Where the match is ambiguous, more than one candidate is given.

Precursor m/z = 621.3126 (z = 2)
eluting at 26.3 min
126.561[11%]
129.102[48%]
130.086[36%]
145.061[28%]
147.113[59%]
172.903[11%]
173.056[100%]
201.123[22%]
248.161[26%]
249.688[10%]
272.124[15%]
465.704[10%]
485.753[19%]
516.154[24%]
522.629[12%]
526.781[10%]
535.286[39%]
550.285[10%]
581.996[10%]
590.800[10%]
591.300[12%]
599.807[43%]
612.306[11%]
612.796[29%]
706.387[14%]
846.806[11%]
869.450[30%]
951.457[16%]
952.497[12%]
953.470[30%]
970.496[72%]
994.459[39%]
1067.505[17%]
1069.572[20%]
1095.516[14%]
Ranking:
1. [Carbamyl]-EVTYRSTNTK (90%)
Elemental formula: C51H84N16O20 | Calculated mass: 1240.6048 Da | Error: +4.7 ppm | Backbone bonds with an ion: 7 of 9 | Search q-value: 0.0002 | Species: Trichoplusia ni | Order not fixed by the main ion series: S6-N8
Peaks accounted for: 173.06 -> b1, 970.50 -> y8, 147.11 -> y1, 129.10 -> y1-H2O, 535.29 -> y9++, 994.46 -> b8, 130.09 -> y1-NH3, 869.45 -> y7, 953.47 -> y8-NH3, 612.80 -> p-NH3++, 145.06 -> a1, 248.16 -> y2, 201.12 -> int VT, 1069.57 -> y9, 485.75 -> y8++, 272.12 -> b2, 706.39 -> y6, 1095.52 -> b9, 612.31 -> p-H2O++, 550.29 -> y5

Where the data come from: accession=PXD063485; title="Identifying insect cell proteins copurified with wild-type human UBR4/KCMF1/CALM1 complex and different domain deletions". Biological source: Trichoplusia ni. The proteins underwent trypsin digestion. Which instrument and fragmentation? Orbitrap Exploris 480 and HCD.